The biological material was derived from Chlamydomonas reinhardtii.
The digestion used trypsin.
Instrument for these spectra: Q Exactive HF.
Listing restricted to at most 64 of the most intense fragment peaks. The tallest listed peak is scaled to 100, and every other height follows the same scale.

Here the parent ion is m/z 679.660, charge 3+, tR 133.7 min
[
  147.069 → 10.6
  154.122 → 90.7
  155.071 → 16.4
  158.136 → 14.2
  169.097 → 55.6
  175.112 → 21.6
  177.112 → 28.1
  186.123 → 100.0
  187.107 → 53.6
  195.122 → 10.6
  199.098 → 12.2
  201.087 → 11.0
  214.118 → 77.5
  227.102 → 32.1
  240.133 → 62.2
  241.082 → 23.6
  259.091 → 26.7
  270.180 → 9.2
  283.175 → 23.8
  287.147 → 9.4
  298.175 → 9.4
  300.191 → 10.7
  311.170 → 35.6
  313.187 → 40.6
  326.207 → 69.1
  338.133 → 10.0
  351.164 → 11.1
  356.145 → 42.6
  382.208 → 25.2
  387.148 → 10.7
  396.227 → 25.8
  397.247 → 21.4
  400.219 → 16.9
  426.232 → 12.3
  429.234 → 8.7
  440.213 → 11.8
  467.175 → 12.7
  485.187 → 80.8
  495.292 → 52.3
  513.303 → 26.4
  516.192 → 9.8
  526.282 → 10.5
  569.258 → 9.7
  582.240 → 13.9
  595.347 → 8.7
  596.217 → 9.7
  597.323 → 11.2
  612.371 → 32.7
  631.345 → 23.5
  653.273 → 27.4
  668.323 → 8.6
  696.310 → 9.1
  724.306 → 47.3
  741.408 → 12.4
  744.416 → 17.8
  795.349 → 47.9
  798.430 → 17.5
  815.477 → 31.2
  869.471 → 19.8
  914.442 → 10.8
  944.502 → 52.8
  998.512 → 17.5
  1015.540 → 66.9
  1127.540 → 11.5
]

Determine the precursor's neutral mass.
2035.958 Da, where the mass equals 3 times (m/z − 1.00728).

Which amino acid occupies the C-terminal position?
Proline (P).

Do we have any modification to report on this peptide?
No modifications to list.

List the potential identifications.
NVVSLVEGAEEPEEEPAAAP [99%]

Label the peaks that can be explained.
186.123 a2; 485.187 internal-EEPE; 214.118 b2; 240.133 y3-H2O; 169.097 y2-H2O; 187.107 y2; 495.292 b5-H2O; 795.349 y8-H2O; 356.145 internal-EEP; 313.187 b3; 311.170 y4-H2O; 612.371 b6; 653.273 internal-PEEEPA; 513.303 b5; 382.208 b4-H2O; 869.471 b9; 798.430 b8; 998.512 b10; 400.219 b4; 582.240 internal-PEEEP; 741.408 b7; 426.232 y5; 1127.540 b11; 300.191 internal-VSL; 387.148 internal-EGAE; 338.133 internal-EEP-H2O; 595.347 b6-NH3; 429.234 internal-SLVE

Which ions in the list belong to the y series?
y2 and y5.